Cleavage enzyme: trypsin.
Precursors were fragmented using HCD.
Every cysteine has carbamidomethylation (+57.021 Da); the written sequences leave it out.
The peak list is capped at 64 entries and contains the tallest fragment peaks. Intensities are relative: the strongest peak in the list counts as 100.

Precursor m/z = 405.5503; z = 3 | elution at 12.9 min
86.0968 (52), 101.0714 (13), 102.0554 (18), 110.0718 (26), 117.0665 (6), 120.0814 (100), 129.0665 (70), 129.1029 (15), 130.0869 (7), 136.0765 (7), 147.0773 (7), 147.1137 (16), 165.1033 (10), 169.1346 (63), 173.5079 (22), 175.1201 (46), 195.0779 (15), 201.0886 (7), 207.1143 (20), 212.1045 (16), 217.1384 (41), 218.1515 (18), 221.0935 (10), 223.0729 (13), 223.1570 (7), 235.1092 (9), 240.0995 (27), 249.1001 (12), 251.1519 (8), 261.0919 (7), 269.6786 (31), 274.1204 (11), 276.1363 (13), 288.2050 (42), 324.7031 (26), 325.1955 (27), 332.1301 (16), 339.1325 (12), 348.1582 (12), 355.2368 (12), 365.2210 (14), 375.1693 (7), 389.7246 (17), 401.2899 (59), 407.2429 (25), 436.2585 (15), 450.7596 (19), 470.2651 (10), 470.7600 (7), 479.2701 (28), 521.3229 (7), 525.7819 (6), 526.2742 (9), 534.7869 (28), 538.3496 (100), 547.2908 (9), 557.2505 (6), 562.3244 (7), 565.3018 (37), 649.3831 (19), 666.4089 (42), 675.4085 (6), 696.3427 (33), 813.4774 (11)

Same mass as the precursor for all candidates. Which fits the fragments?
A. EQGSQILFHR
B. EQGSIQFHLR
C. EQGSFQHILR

C; EQGSFQHILR.

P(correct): 99%
Ions assigned: y1+ (175.1201), y2+ (288.2050), y3+ (401.2899), y4+ (538.3496), y4++ (269.6786), y5+ (666.4089), y6+ (813.4774), y6++ (407.2429), y7++ (450.7596), y8++ (479.2701), y4-NH3+ (521.3229), y5-NH3+ (649.3831), y5-NH3++ (325.1955), y8-H2O++ (470.2651), y8-NH3++ (470.7600), y9-NH3++ (534.7869), b2-H2O+ (240.0995), a1+ (102.0554), internal SF-CO (207.1143), internal HI-CO (223.1570), internal SF (235.1092), internal HI (251.1519), internal FQ (276.1363), L/I immonium (86.0968), Q immonium (101.0714), H immonium (110.0718), F immonium (120.0814)